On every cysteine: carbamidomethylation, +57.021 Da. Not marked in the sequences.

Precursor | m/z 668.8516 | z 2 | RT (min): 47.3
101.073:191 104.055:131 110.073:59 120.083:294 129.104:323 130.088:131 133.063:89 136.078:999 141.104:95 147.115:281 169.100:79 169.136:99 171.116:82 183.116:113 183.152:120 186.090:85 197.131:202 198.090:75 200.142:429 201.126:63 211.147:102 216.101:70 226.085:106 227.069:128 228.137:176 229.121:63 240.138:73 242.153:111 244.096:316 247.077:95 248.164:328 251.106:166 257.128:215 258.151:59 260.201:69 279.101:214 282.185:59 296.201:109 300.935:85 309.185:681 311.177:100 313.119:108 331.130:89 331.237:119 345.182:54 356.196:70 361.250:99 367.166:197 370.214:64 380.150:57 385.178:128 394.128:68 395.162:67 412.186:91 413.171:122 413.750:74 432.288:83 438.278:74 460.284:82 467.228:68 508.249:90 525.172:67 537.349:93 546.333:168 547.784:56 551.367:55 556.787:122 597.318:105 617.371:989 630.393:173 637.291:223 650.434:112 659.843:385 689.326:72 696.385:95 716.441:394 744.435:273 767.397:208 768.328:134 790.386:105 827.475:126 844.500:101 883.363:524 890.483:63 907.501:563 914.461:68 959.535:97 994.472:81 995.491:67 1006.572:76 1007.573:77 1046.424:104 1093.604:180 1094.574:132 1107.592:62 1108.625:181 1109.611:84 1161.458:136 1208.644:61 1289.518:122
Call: QDSVYNGLEALK, confident, 99%
PTMs: none
Formula: C58H93N15O21
Mass error: +16.1 ppm
Backbone bonds with an ion: 10 of 11
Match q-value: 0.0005
Protein: 2-C-methyl-D-erythritol 4-phosphate cytidylyltransferase (ispD, A0A7Z8CZU1)
Position in protein: 86-97
Organism: Carnobacterium divergens
Order not fixed by the main ion series: G7-L8
Fragment assignments:
147.115 y1 +K
260.201 y2 +L
331.237 y3 +A
460.284 y4 +E
630.393 y6 +GL
744.435 y7 +N
907.501 y8 +Y
1006.572 y9 +V
1093.604 y10 +S
1208.644 y11 +D
244.096 b2 +QD
331.130 b3 +S
129.104 y1-H2O
130.088 y1-NH3
226.085 b2-H2O
227.069 b2-NH3
313.119 b3-H2O
412.186 b4-H2O
413.171 b4-NH3
101.073 a1
216.101 a2
659.843 precursor-H2O++
136.078 imm. Y
1007.573 y9 isotope
Probably co-isolated: VPVIQIVGSPTM(+15.99)AVQNAHK, charge 3, m/z 669.04; its peaks: b2 197.131, b3 296.201, b5 537.349, y5 597.318, b6 650.434, y6 696.385, y8 914.461

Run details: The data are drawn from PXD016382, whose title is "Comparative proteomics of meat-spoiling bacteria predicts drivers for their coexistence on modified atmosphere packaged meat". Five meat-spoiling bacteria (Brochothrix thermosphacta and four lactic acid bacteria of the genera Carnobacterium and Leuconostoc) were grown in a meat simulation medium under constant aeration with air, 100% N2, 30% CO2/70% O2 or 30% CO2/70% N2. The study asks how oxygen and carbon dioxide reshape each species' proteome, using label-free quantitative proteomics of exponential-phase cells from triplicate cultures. Experimental condition: material: bacterial cells; medium: meat simulation medium; time: exponential growth phase. For digestion, trypsin was used. MS/MS on Q Exactive HF-X, fragmentation by HCD.